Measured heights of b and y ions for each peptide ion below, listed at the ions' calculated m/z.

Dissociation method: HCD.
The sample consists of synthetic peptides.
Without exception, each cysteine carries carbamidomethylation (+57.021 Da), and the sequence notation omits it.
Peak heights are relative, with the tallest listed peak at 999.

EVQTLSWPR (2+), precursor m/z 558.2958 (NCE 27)
- 175.119, 90 "y1"
- 229.118, 100 "b2"
- 272.172, 460 "y2"
- 329.687, 10 "y5^2"
- 357.177, 90 "b3"
- 444.240, 80 "y7^2"
- 458.251, 320 "y3"
- 545.283, 999 "y4"
- 658.367, 440 "y5"
- 759.415, 719 "y6"
- 887.473, 490 "y7"

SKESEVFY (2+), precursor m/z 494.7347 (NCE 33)
- 182.081, 999 "y1"
- 216.134, 140 "b2"
- 281.129, 20 "b5^2"
- 329.150, 400 "y2"
- 345.177, 120 "b3"
- 432.209, 50 "b4"
- 561.251, 260 "b5"
- 660.320, 460 "b6"
- 807.388, 140 "b7"

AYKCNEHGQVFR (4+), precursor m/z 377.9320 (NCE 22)
- 175.119, 30 "y1"
- 235.108, 20 "b2"
- 322.187, 130 "y2"
- 372.201, 30 "y6^2"
- 421.256, 60 "y3"
- 425.540, 420 "y10^3"
- 452.193, 20 "b7^2"
- 479.895, 999 "y11^3"
- 480.703, 20 "b8^2"
- 493.744, 30 "y8^2"
- 544.733, 80 "b9^2"
- 573.759, 180 "y9^2"
- 606.336, 50 "y5"
- 637.807, 30 "y10^2"

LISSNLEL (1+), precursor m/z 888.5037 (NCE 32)
- 227.175, 780 "b2"
- 261.145, 123 "y2"
- 314.207, 370 "b3"
- 401.239, 68 "b4"
- 515.282, 999 "b5"
- 628.366, 575 "b6"
- 757.409, 178 "b7"

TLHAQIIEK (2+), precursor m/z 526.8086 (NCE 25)
- 147.113, 50 "y1"
- 215.139, 50 "b2"
- 276.155, 50 "y2"
- 352.198, 110 "b3"
- 389.239, 20 "y3"
- 419.743, 999 "y7^2"
- 423.235, 20 "b4"
- 476.285, 50 "y8^2"
- 502.324, 10 "y4"
- 551.294, 20 "b5"
- 630.382, 30 "y5"
- 664.378, 30 "b6"
- 701.419, 110 "y6"
- 777.462, 20 "b7"
- 838.478, 90 "y7"
- 906.504, 20 "b8"

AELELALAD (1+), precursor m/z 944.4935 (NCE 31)
- 201.087, 170 "b2"
- 314.171, 569 "b3"
- 318.166, 50 "y3"
- 389.203, 60 "y4"
- 443.214, 999 "b4"
- 502.287, 50 "y5"
- 556.298, 260 "b5"
- 627.335, 190 "b6"
- 631.330, 20 "y6"

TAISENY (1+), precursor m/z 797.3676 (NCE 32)
- 173.092, 999 "b2"
- 182.081, 281 "y1"
- 286.176, 541 "b3"
- 296.124, 791 "y2"
- 373.208, 270 "b4"
- 512.199, 114 "y4"
- 616.294, 73 "b6"

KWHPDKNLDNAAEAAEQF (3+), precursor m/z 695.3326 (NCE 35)
- 158.094, 50 "b2^2"
- 166.086, 999 "y1"
- 294.145, 200 "y2"
- 315.182, 220 "b2"
- 423.187, 20 "y3"
- 452.240, 779 "b3"
- 494.225, 10 "y4"
- 510.275, 10 "b8^2"
- 549.293, 10 "b4"
- 567.788, 40 "b9^2"
- 624.810, 50 "b10^2"
- 660.328, 210 "b11^2"
- 664.320, 110 "b5"
- 695.847, 410 "b12^2"
- 760.368, 470 "b13^2"
- 792.415, 30 "b6"
- 795.887, 430 "b14^2"
- 831.405, 240 "b15^2"
- 895.926, 60 "b16^2"
- 906.458, 40 "b7"
- 1019.542, 30 "b8"
- 1134.569, 50 "b9"

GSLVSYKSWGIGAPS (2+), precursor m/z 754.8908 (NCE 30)
- 203.103, 999 "y2"
- 258.145, 50 "b3"
- 274.140, 30 "y3"
- 357.213, 20 "b4"
- 444.245, 30 "y5"
- 607.309, 10 "b6"
- 735.404, 20 "b7"
- 822.436, 30 "b8"
- 1008.515, 10 "b9"
- 1065.536, 40 "y10"
- 1152.568, 30 "y11"
- 1178.620, 20 "b11"
- 1235.642, 10 "b12"
- 1306.679, 70 "b13"

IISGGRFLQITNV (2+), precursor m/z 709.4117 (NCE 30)
- 118.086, 90 "y1"
- 227.175, 979 "b2"
- 232.129, 839 "y2"
- 314.207, 110 "b3"
- 333.177, 490 "y3"
- 428.250, 50 "b5"
- 446.261, 70 "y4"
- 486.785, 290 "b9^2"
- 543.327, 110 "b10^2"
- 574.320, 60 "y5"
- 584.352, 70 "b6"
- 593.851, 100 "b11^2"
- 650.872, 50 "b12^2"
- 731.420, 90 "b7"
- 844.504, 320 "b8"
- 972.562, 839 "b9"
- 990.573, 30 "y8"
- 1047.595, 40 "y9"
- 1085.647, 569 "b10"
- 1104.616, 110 "y10"
- 1186.694, 420 "b11"
- 1191.648, 999 "y11"
- 1300.737, 40 "b12"
- 1304.732, 40 "y12"

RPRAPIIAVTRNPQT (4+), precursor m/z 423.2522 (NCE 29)
- 120.066, 280 "y1"
- 205.635, 20 "b3^2"
- 241.153, 30 "b4^2"
- 289.680, 20 "b5^2"
- 292.524, 10 "b8^3"
- 345.177, 10 "y3"
- 346.222, 370 "b6^2"
- 402.764, 519 "b7^2"
- 411.263, 310 "b11^3"
- 438.282, 959 "b8^2"
- 449.277, 999 "b12^3"
- 481.299, 30 "b4"
- 481.628, 150 "b13^3"
- 487.817, 170 "b9^2"
- 524.314, 619 "b14^3"
- 538.340, 40 "b10^2"
- 615.321, 30 "y5"
- 716.369, 50 "y6"
- 875.557, 10 "b8"

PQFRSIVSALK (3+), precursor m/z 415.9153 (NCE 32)
- 147.113, 999 "y1"
- 226.119, 160 "b2"
- 260.197, 390 "y2"
- 265.148, 60 "b4^2"
- 308.664, 80 "b5^2"
- 331.234, 50 "y3"
- 365.206, 110 "b6^2"
- 414.740, 160 "b7^2"
- 418.266, 170 "y4"
- 458.256, 190 "b8^2"
- 510.814, 180 "y9^2"
- 517.334, 90 "y5"
- 529.288, 60 "b4"
- 574.843, 250 "y10^2"
- 616.320, 120 "b5"
- 717.451, 120 "y7"
- 729.404, 160 "b6"
- 828.473, 80 "b7"
- 915.505, 160 "b8"
- 986.542, 190 "b9"